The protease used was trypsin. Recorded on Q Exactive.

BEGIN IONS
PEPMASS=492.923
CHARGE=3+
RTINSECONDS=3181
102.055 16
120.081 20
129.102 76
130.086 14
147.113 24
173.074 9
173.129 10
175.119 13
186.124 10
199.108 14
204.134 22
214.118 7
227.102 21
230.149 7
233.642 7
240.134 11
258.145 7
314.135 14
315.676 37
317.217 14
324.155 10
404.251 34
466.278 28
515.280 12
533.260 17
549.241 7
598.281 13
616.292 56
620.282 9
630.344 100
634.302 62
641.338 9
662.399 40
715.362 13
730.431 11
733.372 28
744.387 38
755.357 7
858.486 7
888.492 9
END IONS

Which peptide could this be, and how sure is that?
KTSSETVNPESLGK
How sure: very high

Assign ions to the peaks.
102.055 imm E; 129.102 y1-18; 130.086 y1-17; 147.113 y1; 186.124 y2-18; 199.108 internal-PE-28; 204.134 y2; 214.118 internal-VN; 227.102 internal-PE; 230.149 b2; 258.145 y5-18^2; 314.135 internal-PES; 315.676 y6^2; 317.217 y3; 404.251 y4; 515.280 y5-18; 533.260 b5; 616.292 b6-18; 630.344 y6; 634.302 b6; 715.362 b7-18; 733.372 b7; 744.387 y7

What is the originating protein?
G protein-regulated inducer of neurite outgrowth 1 (GPRIN1, H9FPJ5, Macaca mulatta), residues 472 to 485.

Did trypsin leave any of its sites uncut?
The missed-cleavage count is 1, with no cut after K1.

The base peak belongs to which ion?
The peak at m/z 630.344 is assigned to y6, which represents the last 6 residues (PESLGK), charge 1+.